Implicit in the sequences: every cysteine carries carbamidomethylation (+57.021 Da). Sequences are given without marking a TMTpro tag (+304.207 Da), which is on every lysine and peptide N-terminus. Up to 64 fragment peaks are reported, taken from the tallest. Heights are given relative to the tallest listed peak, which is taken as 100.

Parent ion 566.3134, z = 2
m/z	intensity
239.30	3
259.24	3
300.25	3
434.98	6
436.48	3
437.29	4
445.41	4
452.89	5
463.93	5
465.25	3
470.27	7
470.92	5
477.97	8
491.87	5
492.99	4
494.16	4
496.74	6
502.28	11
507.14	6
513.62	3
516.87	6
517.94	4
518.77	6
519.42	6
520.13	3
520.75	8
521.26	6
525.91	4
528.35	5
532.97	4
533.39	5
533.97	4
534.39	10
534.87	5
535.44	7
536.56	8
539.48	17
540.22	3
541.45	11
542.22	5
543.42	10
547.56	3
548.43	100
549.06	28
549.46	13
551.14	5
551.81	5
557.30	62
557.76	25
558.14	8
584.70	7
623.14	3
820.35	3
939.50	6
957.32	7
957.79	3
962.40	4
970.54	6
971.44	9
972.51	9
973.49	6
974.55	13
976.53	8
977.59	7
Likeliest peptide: SQAAASHR
Confidence: very likely, 95%
Theoretical neutral mass: 1130.6117 Da | Precursor mass error: +0.5 ppm | Share of listed intensity explained: 17% | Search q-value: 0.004 | Source protein: Protein RRP5 homolog (PDCD11, Q14690) | Species: Homo sapiens | Order not shown by the fragments: S1-A3, A5-R8
Annotated peaks: y4 (470.27), b2-H2O (502.28), y5 (541.45), precursor-H2O++ (557.30), b7-H2O (939.50)

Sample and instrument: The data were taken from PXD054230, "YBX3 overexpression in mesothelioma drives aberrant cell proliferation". In terms of species, the sample is from Homo sapiens. The study examines changes in RNA-binding proteins in malignant pleural mesothelioma using orthogonal organic phase separation (OOPS). Interfaces (RNA-bound proteins) and inputs (total proteome) of three patient-derived mesothelioma cell lines and healthy primary control cells grown under standard conditions were TMT-multiplexed and analysed, with each deposited result covering all cell lines. Experimental condition: material: cultured cells; extract: OOPS interface (RNA-bound proteins); mixed conditions: mesothelioma patient-derived cell lines 7T, 8T, 13T and healthy primary control cells. Digestion was done with trypsin. Spectra from Orbitrap Fusion Lumos, fragmentation method CID. Fragments were measured at unit resolution, so match them within 0.5 m/z.